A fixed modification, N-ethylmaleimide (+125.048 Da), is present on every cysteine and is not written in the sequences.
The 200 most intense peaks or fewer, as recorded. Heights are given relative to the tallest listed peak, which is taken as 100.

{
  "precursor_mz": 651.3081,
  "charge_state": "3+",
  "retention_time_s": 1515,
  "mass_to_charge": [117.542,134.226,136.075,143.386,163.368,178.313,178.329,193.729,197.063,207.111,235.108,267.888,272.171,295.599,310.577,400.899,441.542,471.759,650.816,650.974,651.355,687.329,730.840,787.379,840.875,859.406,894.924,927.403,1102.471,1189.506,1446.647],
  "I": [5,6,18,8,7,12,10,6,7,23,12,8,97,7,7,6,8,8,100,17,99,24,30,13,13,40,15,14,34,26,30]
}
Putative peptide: YAGSLSPSSSSSRNPSDPR [highly likely]
Chemical formula: C79H126N26O32; Matched intensity: 40%; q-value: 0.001; Observed mass: 1950.902 Da
Peak labels: imm(Y) (136.075), a2+ (207.111), b2+ (235.108), y2+ (272.171), y13++ (687.329), y14++ (730.840), y15++ (787.379), b17++ (840.875), y17++ (859.406), y18++ (894.924)

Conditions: Species in the dataset: Yarrowia lipolytica and Rhodotorula toruloides. Sample details: strain: IFO0880; material: cells; method: label-free data-dependent acquisition, Orbitrap Fusion Lumos. Protease used: trypsin. The fragmentation method was HCD.